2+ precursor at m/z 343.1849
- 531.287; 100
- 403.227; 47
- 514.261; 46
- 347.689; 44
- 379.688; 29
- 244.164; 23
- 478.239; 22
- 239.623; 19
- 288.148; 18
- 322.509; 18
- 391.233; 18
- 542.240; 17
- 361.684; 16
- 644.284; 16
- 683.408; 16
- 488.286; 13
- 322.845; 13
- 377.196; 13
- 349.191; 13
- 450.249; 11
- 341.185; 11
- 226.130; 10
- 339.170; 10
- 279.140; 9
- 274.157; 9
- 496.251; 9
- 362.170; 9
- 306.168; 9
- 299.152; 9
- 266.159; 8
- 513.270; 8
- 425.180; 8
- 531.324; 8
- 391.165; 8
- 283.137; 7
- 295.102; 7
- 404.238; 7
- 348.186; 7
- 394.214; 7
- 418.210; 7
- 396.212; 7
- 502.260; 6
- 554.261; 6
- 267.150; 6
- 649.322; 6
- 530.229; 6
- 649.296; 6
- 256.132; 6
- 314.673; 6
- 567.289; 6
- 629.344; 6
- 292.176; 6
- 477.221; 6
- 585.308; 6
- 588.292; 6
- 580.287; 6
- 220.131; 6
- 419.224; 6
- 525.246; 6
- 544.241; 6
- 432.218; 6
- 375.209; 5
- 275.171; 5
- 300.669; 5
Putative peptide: GPGAVER
ID confidence: 85%
Alternatives: something unlisted (15%)
Modifications: none | Precursor error: -0.4 ppm | Matched intensity: 26% | Cleavages seen: 3 of 6 | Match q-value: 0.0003 | Observed mass: 684.355 Da | Residues whose order the peaks leave open: G3-A4, V5-R7
Assigned peaks: y5 (531.287) | y3 (403.227) | y5-NH3 (514.261) | y5-H2O (513.270) | b4 (283.137) | y6++ (314.673)

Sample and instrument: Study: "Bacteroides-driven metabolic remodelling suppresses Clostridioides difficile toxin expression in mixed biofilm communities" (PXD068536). The sample comes from Phocaeicola dorei CL02T00C15. Digestion protease: trypsin. Acquired on timsTOF Pro.